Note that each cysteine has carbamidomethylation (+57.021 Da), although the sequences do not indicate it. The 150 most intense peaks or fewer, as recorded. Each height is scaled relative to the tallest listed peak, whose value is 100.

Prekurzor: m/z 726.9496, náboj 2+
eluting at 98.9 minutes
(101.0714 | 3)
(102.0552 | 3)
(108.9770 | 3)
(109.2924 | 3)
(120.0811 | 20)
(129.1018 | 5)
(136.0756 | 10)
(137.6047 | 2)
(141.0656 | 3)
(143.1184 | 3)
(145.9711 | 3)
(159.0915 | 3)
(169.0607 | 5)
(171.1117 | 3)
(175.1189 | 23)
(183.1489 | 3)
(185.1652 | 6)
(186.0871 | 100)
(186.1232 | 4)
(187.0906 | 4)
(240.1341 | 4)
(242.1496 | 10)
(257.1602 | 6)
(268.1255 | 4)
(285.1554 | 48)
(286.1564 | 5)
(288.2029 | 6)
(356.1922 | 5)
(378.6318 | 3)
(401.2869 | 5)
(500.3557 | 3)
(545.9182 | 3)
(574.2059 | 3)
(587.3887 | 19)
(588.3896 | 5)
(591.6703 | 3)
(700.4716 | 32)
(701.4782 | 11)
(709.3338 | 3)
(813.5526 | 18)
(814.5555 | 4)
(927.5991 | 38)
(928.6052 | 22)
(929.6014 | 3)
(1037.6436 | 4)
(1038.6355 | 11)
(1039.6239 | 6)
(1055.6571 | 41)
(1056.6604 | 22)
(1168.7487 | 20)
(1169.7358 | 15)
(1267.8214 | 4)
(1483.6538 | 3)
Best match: ANVLQNLLSVILR
Confidence in the match: confident, 99%
PTMs: none; Precursor error: +1.5 ppm; Share of listed intensity explained: 79%; Backbone bonds with an ion: 11 of 12; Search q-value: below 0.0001; Source protein: Uncharacterized protein (PTTT1_LOCUS7440, A0A8J9X1S2); Position in protein: 179-191; Protein's organism: Phaeodactylum tricornutum; Residues the ladder does not order: A1-N2
Fragment annotation: {"175.1189": "y(1)+", "288.2029": "y(2)+", "401.2869": "y(3)+", "500.3557": "y(4)+", "587.3887": "y(5)+", "700.4716": "y(6)+", "813.5526": "y(7)+", "927.5991": "y(8)+", "1055.6571": "y(9)+", "1168.7487": "y(10)+", "186.0871": "b(2)+", "285.1554": "b(3)+", "1037.6436": "y(9)-H2O+", "1038.6355": "y(9)-NH3+", "169.0607": "b(2)-NH3+", "257.1602": "a(3)+", "242.1496": "int(LQ)", "356.1922": "int(LQN)", "101.0714": "imm. Q", "187.0906": "b(2)+ isotope", "286.1564": "b(3)+ isotope", "588.3896": "y(5)+ isotope", "701.4782": "y(6)+ isotope", "814.5555": "y(7)+ isotope", "928.6052": "y(8)+ isotope", "929.6014": "y(8)+ 2nd isotope", "1056.6604": "y(9)+ isotope"}

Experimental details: Species sampled: Phaeodactylum tricornutum. Conditions of this sample: material: cells. The digesting enzyme was trypsin. The spectra were recorded on Q Exactive Plus.